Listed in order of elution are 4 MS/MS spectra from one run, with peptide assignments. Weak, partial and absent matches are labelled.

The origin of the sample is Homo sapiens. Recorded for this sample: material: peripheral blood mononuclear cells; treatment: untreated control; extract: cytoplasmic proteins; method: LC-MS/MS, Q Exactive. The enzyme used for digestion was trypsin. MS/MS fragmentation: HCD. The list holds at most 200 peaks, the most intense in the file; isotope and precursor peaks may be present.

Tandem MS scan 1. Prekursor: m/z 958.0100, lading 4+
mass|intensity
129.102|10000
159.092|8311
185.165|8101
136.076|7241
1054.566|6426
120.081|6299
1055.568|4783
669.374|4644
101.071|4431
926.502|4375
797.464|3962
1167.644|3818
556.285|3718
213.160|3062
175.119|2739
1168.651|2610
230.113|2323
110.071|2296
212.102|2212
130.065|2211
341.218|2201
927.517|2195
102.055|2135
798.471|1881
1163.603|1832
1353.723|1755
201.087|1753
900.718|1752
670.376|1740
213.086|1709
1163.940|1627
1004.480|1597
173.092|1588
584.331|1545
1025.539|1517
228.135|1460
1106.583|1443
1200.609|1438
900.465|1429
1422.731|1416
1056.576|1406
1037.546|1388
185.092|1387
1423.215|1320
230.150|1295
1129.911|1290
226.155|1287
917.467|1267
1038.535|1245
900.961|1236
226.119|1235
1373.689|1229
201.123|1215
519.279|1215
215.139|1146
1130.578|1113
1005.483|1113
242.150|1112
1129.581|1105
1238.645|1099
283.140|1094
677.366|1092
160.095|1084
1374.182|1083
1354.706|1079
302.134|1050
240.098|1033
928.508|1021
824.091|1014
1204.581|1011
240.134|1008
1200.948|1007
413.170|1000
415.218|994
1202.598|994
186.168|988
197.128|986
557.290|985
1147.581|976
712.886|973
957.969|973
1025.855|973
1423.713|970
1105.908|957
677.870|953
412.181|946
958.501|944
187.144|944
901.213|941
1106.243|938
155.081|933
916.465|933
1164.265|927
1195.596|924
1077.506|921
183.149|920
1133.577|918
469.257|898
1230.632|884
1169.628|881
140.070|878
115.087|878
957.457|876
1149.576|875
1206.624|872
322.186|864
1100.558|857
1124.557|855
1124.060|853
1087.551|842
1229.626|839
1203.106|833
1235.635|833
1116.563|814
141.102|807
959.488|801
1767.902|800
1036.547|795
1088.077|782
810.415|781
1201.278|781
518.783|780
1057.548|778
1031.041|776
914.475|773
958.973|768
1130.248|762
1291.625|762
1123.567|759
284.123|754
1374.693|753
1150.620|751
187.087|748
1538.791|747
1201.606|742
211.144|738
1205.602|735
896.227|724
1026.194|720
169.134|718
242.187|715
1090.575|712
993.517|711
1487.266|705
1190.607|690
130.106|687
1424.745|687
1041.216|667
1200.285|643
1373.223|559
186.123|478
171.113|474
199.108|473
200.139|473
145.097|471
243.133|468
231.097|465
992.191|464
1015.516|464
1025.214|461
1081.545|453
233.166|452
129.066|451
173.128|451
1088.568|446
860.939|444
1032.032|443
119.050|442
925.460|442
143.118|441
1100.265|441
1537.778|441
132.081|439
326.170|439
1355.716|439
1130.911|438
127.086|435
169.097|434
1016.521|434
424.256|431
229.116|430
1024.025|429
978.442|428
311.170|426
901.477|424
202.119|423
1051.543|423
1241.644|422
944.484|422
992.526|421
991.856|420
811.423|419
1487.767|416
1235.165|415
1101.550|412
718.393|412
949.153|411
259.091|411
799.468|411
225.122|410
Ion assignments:
* 101.071 = Imm-Q
* 102.055 = Imm-E
* 120.081 = Imm-F
* 145.097 = int(TA-CO)
* 155.081 = int(TA-H2O)
* 159.092 = Imm-W
* 160.095 = Imm-W isotope
* 173.092 = int(TA)
* 173.128 = int(LS-CO)
* 175.119 = y1+
* 185.165 = a2+
* 186.168 = a2+ isotope
* 187.144 = int(LT-CO)
* 197.128 = int(LT-H2O)
* 200.139 = int(VQ-CO)
* 201.087 = int(AE)
* 201.123 = int(LS)
* 202.119 = int(QT-CO)
* 212.102 = int(QT-H2O)
* 213.086 = int(TE-H2O)
* 213.160 = b2+
* 215.139 = int(LT)
* 225.122 = int(EL-H2O)
* 228.135 = int(VQ)
* 229.116 = int(DL)
* 230.113 = int(QT)
* 230.150 = int(TK)
* 231.097 = int(TE)
* 242.150 = int(LQ)
* 242.187 = int(KL)
* 243.133 = int(EL)
* 284.123 = int(TAE-H2O)
* 302.134 = int(TAE)
* 322.186 = y2+
* 341.218 = b3+
* 415.218 = int(TAEL)
* 424.256 = b4-H2O+
* 469.257 = y3+
* 518.783 = y8-H2O++
* 519.279 = y8-NH3++
* 556.285 = y4+
* 557.290 = y4+ isotope
* 584.331 = y9++
* 669.374 = y5+
* 670.376 = y5+ isotope
* 677.366 = y10++
* 677.870 = y10++ isotope
* 712.886 = y11++
* 797.464 = y6+
* 798.471 = y6+ isotope
* 799.468 = y6+ 2nd isotope
* 926.502 = y7+
* 1025.214 = y25+++
* 1031.041 = b18++
* 1036.547 = y8-H2O+
* 1037.546 = y8-NH3+
* 1054.566 = y8+
* 1055.568 = y8+ isotope
* 1056.576 = y8+ 2nd isotope
* 1100.558 = y18++
* 1105.908 = y27+++
* 1106.243 = y27+++ isotope
* 1106.583 = y27+++ 2nd isotope
* 1129.581 = y28+++
* 1129.911 = y28+++ isotope
* 1130.248 = y28+++ 2nd isotope
* 1130.578 = y28+++ 3rd isotope
* 1150.620 = y9-NH3+
* 1167.644 = y9+
* 1168.651 = y9+ isotope
* 1169.628 = b30+++
* 1229.626 = b22-NH3++
* 1353.723 = y10+
* 1422.731 = y23++
* 1424.745 = y11+
Suggested sequence: LVQTAELTKVFEIRTTDDLTEAWLQEKLSFFR selected as M+1, 85% / other, 15%
Modified residues: none
Protein's organism: Homo sapiens
Neutral mass: 3828.011 Da (M+1 peak)
Stretches of unproven order: L1-V2, E6-L7, T8-K9, V10-R14, T15-D18, L19-E21

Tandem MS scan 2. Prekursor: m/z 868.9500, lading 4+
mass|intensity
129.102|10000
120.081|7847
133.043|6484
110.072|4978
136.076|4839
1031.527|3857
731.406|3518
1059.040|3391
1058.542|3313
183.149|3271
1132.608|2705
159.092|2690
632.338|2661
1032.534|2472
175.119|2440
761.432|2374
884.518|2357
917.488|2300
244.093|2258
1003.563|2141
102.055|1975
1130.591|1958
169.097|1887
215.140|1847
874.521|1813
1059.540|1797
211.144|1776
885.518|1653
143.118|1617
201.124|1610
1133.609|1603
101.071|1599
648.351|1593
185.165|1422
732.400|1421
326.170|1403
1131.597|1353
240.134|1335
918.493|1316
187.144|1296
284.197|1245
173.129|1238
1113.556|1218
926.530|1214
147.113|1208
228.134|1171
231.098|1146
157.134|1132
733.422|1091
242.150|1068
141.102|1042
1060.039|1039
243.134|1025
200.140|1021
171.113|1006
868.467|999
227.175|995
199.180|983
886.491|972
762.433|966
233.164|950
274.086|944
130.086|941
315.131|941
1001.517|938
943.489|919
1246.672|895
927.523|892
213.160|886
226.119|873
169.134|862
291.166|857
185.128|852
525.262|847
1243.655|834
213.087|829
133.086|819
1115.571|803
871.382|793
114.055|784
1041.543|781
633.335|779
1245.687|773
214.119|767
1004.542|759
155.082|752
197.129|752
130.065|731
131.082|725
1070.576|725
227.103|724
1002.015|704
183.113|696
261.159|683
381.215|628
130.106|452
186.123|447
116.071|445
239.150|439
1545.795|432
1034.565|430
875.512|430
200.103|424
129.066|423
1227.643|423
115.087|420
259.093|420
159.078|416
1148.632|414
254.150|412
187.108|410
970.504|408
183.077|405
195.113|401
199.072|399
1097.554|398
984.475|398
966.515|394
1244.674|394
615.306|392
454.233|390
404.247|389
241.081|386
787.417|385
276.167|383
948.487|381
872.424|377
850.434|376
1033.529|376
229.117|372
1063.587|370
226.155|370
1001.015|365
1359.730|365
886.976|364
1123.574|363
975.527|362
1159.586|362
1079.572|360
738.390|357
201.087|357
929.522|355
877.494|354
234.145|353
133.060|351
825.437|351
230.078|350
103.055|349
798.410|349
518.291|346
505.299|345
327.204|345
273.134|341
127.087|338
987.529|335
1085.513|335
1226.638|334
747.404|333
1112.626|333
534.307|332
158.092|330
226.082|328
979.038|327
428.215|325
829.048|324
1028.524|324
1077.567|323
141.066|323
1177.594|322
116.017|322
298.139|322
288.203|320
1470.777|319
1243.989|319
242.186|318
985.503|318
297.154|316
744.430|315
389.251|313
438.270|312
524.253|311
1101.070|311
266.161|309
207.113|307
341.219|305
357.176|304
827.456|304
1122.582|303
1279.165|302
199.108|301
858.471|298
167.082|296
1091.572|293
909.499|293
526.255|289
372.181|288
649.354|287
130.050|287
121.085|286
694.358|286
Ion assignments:
* 101.071 = Imm-Q
* 102.055 = Imm-E
* 136.076 = Imm-Y
* 158.092 = y1-NH3+
* 159.092 = Imm-W
* 175.119 = y1+
* 186.123 = y3-H2O++
* 228.134 = int(IGG)
* 288.203 = y2+
* 327.204 = int(IVN)
* 341.219 = int(LNI)
* 357.176 = int(EIGG)
* 381.215 = b6++
* 389.251 = y3+
* 518.291 = y4+
* 534.307 = b4+
* 615.306 = y5-NH3+
* 632.338 = y5+
* 648.351 = b5+
* 649.354 = b5+ isotope
* 731.406 = y6+
* 761.432 = b6+
* 762.433 = b6+ isotope
* 874.521 = b7+
* 877.494 = b16-H2O++
* 886.491 = b16++
* 917.488 = y7+
* 918.493 = y7+ isotope
* 1001.517 = b18++
* 1002.015 = b18++ isotope
* 1003.563 = b8+
* 1031.527 = y8+
* 1032.534 = y8+ isotope
* 1033.529 = y8+ 2nd isotope
* 1113.556 = y9-NH3+
* 1115.571 = b20++
* 1130.591 = y9+
* 1131.597 = y9+ isotope
* 1132.608 = b9+
* 1133.609 = b9+ isotope
* 1245.687 = b10+
* 1359.730 = b12+
Suggested sequence: RYTLNILEEIGGGQKVN[+0.9840]DDIIVNWVNETLR, 45% / RYTLNILEEIGGGQ[+0.9840]KVNDDIIVNWVNETLR, 25% / RYTLNILEEIGGGQKVNDDIIVNWVNETLR selected as M+1, 15%
Protein's organism: Homo sapiens
Neutral mass: 3471.771 Da

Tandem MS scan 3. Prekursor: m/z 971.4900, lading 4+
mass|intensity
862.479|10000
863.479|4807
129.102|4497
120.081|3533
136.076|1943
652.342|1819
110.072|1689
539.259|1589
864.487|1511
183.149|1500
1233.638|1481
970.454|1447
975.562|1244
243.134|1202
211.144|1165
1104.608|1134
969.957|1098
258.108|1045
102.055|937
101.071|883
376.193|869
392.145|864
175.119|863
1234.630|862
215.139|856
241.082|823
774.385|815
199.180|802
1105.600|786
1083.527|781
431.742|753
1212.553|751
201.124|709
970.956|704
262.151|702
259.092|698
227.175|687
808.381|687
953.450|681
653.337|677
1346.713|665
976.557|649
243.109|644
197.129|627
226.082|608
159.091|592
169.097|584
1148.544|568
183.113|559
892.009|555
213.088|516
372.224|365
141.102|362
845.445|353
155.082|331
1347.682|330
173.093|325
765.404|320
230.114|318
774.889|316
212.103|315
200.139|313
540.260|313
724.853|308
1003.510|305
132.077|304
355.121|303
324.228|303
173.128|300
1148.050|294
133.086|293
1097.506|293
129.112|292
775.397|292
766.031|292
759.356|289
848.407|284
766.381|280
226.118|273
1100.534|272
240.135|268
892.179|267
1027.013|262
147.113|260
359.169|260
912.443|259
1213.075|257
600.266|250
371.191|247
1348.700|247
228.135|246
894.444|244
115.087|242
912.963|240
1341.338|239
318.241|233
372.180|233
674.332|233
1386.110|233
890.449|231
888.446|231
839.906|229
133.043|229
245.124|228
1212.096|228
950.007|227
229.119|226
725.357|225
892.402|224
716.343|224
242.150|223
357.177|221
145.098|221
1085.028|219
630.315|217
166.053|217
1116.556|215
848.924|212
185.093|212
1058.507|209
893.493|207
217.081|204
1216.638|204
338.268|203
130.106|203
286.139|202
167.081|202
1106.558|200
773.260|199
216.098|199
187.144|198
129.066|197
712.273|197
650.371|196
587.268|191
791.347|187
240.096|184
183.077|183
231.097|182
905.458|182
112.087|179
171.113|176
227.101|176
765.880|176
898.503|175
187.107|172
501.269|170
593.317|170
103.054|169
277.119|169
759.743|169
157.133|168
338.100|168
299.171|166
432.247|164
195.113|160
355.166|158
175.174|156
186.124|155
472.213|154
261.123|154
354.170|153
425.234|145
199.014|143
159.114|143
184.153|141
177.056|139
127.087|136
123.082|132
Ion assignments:
* 101.071 = Imm-Q
* 102.055 = Imm-E
* 112.087 = Imm-R-NH3
* 120.081 = Imm-F
* 136.076 = Imm-Y
* 145.098 = a2+
* 155.082 = b2-H2O+
* 173.093 = b2+
* 173.128 = int(TV-CO)
* 175.119 = y1+
* 183.113 = int(TV-H2O)
* 183.149 = int(LP-CO)
* 184.153 = int(LP-CO) isotope
* 199.180 = int(LL-CO)
* 200.139 = int(AK)
* 201.124 = int(TV)
* 211.144 = int(LP)
* 212.103 = int(QT-H2O)
* 215.139 = int(EL-CO)
* 227.175 = int(LL)
* 228.135 = int(LN)
* 229.119 = int(DL)
* 230.114 = int(QT)
* 231.097 = int(EE-CO)
* 241.082 = int(EE-H2O)
* 243.134 = int(EL)
* 245.124 = y2-NH3+
* 259.092 = int(EE)
* 261.123 = y4-H2O++
* 262.151 = y2+
* 277.119 = int(EF)
* 324.228 = int(LPI)
* 357.177 = int(LNQ[+0.9840])
* 359.169 = y3-NH3+
* 372.224 = b4+
* 376.193 = y3+
* 392.145 = int(FED)
* 431.742 = y7++
* 432.247 = y7++ isotope
* 501.269 = b5+
* 539.259 = y4+
* 540.260 = y4+ isotope
* 630.315 = b6+
* 652.342 = y5+
* 674.332 = b12++
* 716.343 = b13-NH3++
* 724.853 = b13++
* 725.357 = b13++ isotope
* 759.356 = b7+
* 765.880 = b14-NH3++
* 766.381 = b14-NH3++ isotope
* 774.385 = b14++
* 774.889 = b14++ isotope
* 775.397 = b14++ 2nd isotope
* 845.445 = y7-NH3+
* 862.479 = y7+
* 863.479 = y7+ isotope
* 864.487 = y7+ 2nd isotope
* 912.443 = b16++
* 975.562 = y8+
* 1083.527 = b19++
* 1104.608 = y9+
* 1148.050 = b20++
* 1148.544 = b10+
* 1212.553 = b21++
* 1216.638 = y10-NH3+
* 1233.638 = y10+
* 1346.713 = y11+
Suggested sequence: TAKAEEEFNKAQTVFEDLNQ[+0.9840]ELLEELPILYNSR, 70% / TAKAEEEFNKAQTVFEDLN[+0.9840]QELLEELPILYNSR, 20% / TAKAEEEFNKAQTVFEDLNQELLEELPILYNSR selected as M+1, 10%
Protein's organism: Homo sapiens
Neutral mass: 3881.931 Da

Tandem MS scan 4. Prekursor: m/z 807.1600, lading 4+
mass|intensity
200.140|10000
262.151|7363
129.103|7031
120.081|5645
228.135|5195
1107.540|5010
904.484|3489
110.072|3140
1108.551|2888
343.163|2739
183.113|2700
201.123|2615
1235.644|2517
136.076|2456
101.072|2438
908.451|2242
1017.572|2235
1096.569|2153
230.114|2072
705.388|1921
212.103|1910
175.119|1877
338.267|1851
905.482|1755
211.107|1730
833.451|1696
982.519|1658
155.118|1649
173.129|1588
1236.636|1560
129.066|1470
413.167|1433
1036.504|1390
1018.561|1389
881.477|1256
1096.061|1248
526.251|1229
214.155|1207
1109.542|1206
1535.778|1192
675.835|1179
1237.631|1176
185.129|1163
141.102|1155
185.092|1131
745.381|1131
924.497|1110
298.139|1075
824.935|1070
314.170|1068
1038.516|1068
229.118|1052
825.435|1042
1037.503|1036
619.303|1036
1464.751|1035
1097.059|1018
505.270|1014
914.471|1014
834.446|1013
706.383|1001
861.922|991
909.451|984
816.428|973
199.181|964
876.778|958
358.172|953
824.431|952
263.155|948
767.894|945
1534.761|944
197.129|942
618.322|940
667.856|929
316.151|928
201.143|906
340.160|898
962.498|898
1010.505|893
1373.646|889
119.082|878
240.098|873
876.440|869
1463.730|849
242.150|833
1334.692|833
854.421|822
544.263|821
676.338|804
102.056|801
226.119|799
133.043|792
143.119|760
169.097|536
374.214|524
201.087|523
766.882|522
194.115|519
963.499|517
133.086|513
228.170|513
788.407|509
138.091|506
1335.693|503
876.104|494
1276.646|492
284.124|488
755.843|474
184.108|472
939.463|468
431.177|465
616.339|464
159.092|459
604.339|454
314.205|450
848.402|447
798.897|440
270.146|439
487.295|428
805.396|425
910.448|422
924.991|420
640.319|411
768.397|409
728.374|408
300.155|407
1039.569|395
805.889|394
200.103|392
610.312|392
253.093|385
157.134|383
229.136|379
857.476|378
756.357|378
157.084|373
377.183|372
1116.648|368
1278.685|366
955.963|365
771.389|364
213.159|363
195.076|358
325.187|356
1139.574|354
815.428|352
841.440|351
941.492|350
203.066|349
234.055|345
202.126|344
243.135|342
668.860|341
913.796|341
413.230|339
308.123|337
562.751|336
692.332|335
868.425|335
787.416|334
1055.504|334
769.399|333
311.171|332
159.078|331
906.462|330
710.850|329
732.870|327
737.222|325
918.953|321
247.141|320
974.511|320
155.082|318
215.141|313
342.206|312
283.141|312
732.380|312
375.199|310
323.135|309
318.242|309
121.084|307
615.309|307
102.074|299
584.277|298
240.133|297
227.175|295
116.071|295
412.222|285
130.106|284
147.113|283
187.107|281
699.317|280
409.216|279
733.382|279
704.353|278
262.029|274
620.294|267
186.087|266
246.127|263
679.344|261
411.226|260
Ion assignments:
* 101.072 = a2+
* 102.056 = Imm-E
* 102.074 = a2+ isotope
* 110.072 = Imm-H
* 129.066 = b2+
* 133.043 = Imm-C(cam)
* 169.097 = y4+++
* 175.119 = y1+
* 212.103 = b3-H2O+
* 230.114 = b3+
* 262.151 = y2+
* 263.155 = y2+ isotope
* 300.155 = int(DAL)
* 340.160 = b4-H2O+
* 358.172 = b4+
* 377.183 = y3+
* 505.270 = y4+
* 604.339 = y5+
* 692.332 = b13-NH3++
* 705.388 = y6+
* 788.407 = y14++
* 815.428 = y7-H2O+
* 816.428 = y7-NH3+
* 833.451 = y7+
* 876.104 = y23+++
* 876.440 = y23+++ isotope
* 876.778 = y23+++ 2nd isotope
* 904.484 = y8+
* 905.482 = y8+ isotope
* 913.796 = y24+++
* 918.953 = b17++
* 1017.572 = y9+
* 1055.504 = b19++
* 1116.648 = y10+
* 1276.646 = y11+
Suggested sequence: GATQQ[+0.9840]ILDEAERSLHDALC[+57.0215]VLAQTVKDSR, 75% / GATQQILDEAERSLHDALC[+57.0215]VLAQTVKDSR selected as M+1, 25%
Protein's organism: Homo sapiens
Neutral mass: 3224.611 Da